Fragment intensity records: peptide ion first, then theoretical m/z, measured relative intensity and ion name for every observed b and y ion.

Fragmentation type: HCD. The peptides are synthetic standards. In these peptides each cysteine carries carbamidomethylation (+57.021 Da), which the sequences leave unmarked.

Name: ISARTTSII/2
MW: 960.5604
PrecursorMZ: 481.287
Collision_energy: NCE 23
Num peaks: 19
132.102 66 y1
201.123 12 b2
245.186 14 y2
315.682 1 b6++
332.218 2 y3
345.711 1 y6++
359.198 14 b7++
415.740 17 b8++
424.745 1 y8++
428.262 2 b4
433.266 1 y4
529.309 1 b5
534.313 1 y5
630.357 8 b6
690.414 2 y6
717.389 79 b7
761.452 14 y7
830.473 100 b8
848.484 21 y8

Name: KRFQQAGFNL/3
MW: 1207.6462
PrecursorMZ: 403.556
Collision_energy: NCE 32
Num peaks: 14
132.102 100 y1
280.669 20 b4++
285.203 11 b2
344.698 50 b5++
380.217 24 b6++
408.727 83 b7++
432.272 7 b3
482.262 20 b8++
539.283 31 b9++
560.330 45 b4
688.389 66 b5
759.426 23 b6
816.448 97 b7
963.516 11 b8

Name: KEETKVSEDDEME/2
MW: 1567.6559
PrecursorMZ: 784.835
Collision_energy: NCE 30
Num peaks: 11
148.060 55 y1
279.101 95 y2
387.187 12 b3
523.754 20 b9++
581.267 41 b10++
616.330 22 b5
645.788 100 b11++
711.309 64 b12++
715.398 49 b6
931.473 17 b8
1161.527 21 b10

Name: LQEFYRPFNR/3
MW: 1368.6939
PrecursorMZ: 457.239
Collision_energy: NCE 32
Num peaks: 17
175.119 10 y1
242.150 9 b2
267.145 1 y4++
289.162 1 y2
345.196 3 y5++
371.193 1 b3
426.727 8 y6++
436.230 1 y3
500.262 28 y7++
518.261 1 b4
533.283 23 y4
564.783 100 y8++
598.298 1 b9++
628.812 75 y9++
837.425 1 b6
852.448 1 y6
1081.547 1 b8

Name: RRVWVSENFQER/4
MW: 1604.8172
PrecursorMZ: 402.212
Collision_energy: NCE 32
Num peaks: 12
157.108 7 b2++
175.119 100 y1
290.148 3 y4++
299.682 8 b4++
304.162 44 y2
349.216 22 b5++
392.732 41 b6++
432.220 51 y3
457.254 69 b7++
514.275 87 b8++
579.289 18 y4
587.809 22 b9++

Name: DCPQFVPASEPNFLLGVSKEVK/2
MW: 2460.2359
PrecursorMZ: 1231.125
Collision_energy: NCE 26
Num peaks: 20
276.065 5 b2
375.224 4 y3
501.176 10 b4
590.351 6 y5
648.245 41 b5
746.441 7 y7
747.313 49 b6
857.972 6 y16++
859.525 4 y8
907.507 5 y17++
972.609 3 y9
1093.596 30 y20++
1119.677 3 y10
1131.478 4 b10
1173.612 13 y21++
1330.773 16 y12
1459.816 6 y13
1546.848 3 y14
1714.937 100 y16
1814.006 8 y17

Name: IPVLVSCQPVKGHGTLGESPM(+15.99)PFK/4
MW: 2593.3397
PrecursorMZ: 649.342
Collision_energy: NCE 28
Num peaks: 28
147.113 15 y1
211.144 68 b2
310.213 82 b3
318.165 9 y5++
361.681 6 y6++
391.234 38 y3
423.297 25 b4
472.599 6 b13+++
491.606 6 b14+++
522.365 21 b5
525.289 11 b15+++
635.322 46 y5
691.668 16 y19+++
722.354 40 y6
724.691 43 y20+++
751.377 24 y14++
762.385 100 y21+++
795.408 52 y22+++
827.759 32 y23+++
849.438 50 y16++
851.397 22 y7
897.486 9 b8
908.418 79 y8
913.467 7 y17++
1021.502 19 y9
1036.998 12 y19++
1086.532 16 y20++
1179.571 7 y11

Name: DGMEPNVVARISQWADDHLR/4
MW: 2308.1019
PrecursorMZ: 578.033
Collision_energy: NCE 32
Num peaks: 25
173.056 12 b2
175.119 19 y1
213.135 4 y3++
270.648 11 y4++
288.203 10 y2
304.096 25 b3
328.162 4 y5++
363.680 4 y6++
425.262 38 y3
433.139 7 b4
456.720 10 y7++
489.920 3 y12+++
522.943 9 y13+++
540.289 29 y4
626.331 87 y16+++
655.316 41 y5
669.345 3 y17+++
698.858 7 y11++
726.353 50 y6
734.376 39 y12++
783.910 100 y13++
833.445 46 y14++
890.466 44 y15++
912.432 23 y7
938.992 11 y16++

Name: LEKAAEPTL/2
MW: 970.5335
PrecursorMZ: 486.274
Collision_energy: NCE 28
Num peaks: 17
132.102 53 y1
233.150 32 y2
243.134 40 b2
321.676 4 b6++
330.202 74 y3
370.203 47 b7++
371.229 5 b3
420.727 24 b8++
442.266 13 b4
459.245 6 y4
513.303 21 b5
601.319 2 y6
642.346 100 b6
729.414 52 y7
739.398 10 b7
840.446 56 b8
858.457 25 y8

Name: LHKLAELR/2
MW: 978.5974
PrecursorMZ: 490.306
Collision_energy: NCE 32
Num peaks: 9
175.119 56 y1
251.150 80 b2
288.203 27 y2
365.235 8 y6++
433.764 49 y7++
488.283 23 y4
492.329 5 b4
601.367 47 y5
729.462 100 y6

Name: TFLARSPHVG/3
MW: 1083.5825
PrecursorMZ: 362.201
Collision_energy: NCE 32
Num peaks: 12
175.108 85 y2
249.123 36 b2
295.176 7 b5++
312.167 31 y3
362.207 31 b3
409.219 9 y4
418.741 100 y8++
492.275 36 y9++
652.353 12 y6
676.378 12 b6
723.390 73 y7
836.474 27 y8

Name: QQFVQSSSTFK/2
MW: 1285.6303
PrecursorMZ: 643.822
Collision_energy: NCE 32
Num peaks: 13
147.113 22 y1
257.124 30 b2
294.181 27 y2
395.229 15 y3
404.193 12 b3
442.230 2 y8++
482.261 15 y4
569.293 27 y5
656.325 95 y6
784.384 100 y7
883.452 66 y8
1030.520 94 y9
1158.579 3 y10

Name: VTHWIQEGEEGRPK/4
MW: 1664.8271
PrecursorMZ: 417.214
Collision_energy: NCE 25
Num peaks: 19
147.113 21 y1
201.123 15 b2
229.148 11 y4++
244.166 20 y2
338.182 16 b3
358.190 8 y6++
386.701 46 y7++
451.222 52 y8++
457.288 25 y4
489.244 13 y12+++
507.248 24 b13+++
515.252 43 y9++
522.927 100 y13+++
524.262 21 b4
586.331 31 y5
637.346 26 b5
664.833 29 y11++
715.373 9 y6
772.395 10 y7